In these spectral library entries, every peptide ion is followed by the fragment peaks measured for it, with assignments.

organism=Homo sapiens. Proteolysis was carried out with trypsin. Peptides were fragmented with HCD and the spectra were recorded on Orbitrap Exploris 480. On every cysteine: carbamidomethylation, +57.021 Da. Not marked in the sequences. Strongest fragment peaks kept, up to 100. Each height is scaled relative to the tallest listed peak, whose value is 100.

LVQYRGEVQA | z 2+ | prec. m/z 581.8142
129.102 7
130.086 6
131.956 4
136.076 7 immonium Y
149.045 20
150.044 4
151.042 9
163.500 3
167.055 13
169.052 4
177.254 3
183.149 5
185.165 84 a2
186.252 4
187.071 5 internal-GE
200.103 21 y2-H2O
201.087 23 y2-NH3
201.123 6
206.052 4
213.160 40 b2
216.908 3
218.113 17 y2
227.295 100
228.135 8 internal-VQ
239.096 3
254.150 5
272.161 5
274.065 4
282.107 3
290.531 4
298.547 3
304.163 4
310.176 7
317.183 5 y3
328.079 4
335.509 3
341.217 7 b3
361.025 5
375.698 4
401.170 3
420.992 4
423.727 5 b7 2+
431.214 7
450.751 4
458.220 4
459.264 7
467.233 4
476.004 6
477.002 23
481.716 42
495.013 4
553.748 4
563.318 5
566.073 4
617.266 4
634.295 9
660.382 5 b5
667.337 4
688.291 7
716.335 5
723.038 3
733.361 27
750.388 11
752.288 15
822.409 30 y7
833.433 8
846.447 38 b7
861.421 20
898.420 5
917.520 13 a8
925.098 4
933.441 21 y8-NH3
945.515 69 b8
950.468 73 y8
1049.536 6 y9
1091.731 4
Match confidence: firm, 99%